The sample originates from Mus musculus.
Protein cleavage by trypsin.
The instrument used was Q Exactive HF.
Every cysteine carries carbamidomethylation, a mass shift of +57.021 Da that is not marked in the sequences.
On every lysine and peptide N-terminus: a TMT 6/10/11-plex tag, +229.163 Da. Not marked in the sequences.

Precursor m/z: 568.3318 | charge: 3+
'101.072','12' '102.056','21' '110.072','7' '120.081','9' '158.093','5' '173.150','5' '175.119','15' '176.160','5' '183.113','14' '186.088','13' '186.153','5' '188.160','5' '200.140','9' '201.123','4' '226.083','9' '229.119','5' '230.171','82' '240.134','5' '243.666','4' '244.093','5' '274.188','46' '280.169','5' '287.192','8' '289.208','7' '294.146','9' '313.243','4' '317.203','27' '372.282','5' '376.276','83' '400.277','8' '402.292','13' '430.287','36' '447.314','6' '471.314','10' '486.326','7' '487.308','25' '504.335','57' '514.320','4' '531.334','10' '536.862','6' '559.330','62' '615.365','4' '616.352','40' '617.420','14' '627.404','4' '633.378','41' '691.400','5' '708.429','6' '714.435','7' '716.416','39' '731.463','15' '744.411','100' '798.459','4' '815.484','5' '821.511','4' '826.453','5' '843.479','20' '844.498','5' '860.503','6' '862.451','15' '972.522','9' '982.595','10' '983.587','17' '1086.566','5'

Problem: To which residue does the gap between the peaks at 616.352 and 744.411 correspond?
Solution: The spacing comes out at 128.059. That corresponds to glutamine (Q), residue mass 128.059.

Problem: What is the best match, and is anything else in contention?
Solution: SLEGQVENLQK
How sure: 0.99

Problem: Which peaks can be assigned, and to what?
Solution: 376.276: y1, 504.335: y2, 617.420: y3, 731.463: y4, 860.503: y5, 317.203: b1, 430.287: b2, 559.330: b3, 616.352: b4, 744.411: b5, 843.479: b6, 972.522: b7, 1086.566: b8, 486.326: y2-H2O, 487.308: y2-NH3, 714.435: y4-NH3, 826.453: b6-NH3, 289.208: a1, 402.292: a2, 531.334: a3, 716.416: a5, 815.484: a6, 158.093: GQ-CO internal, 186.088: GQ internal, 201.123: VE-CO internal, 226.083: EN-H2O internal, 229.119: VE internal, 244.093: EN internal, 101.072: immonium Q, 102.056: immonium E, 230.171: whole tag

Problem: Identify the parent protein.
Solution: Nucleoprotein TPR (Tpr, F6ZDS4), residues 1566 to 1576.

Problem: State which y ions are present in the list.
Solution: y1, y2, y3, y4 and y5.

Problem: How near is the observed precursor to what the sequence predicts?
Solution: theoretical_mz=568.3295; error=+4.0 ppm.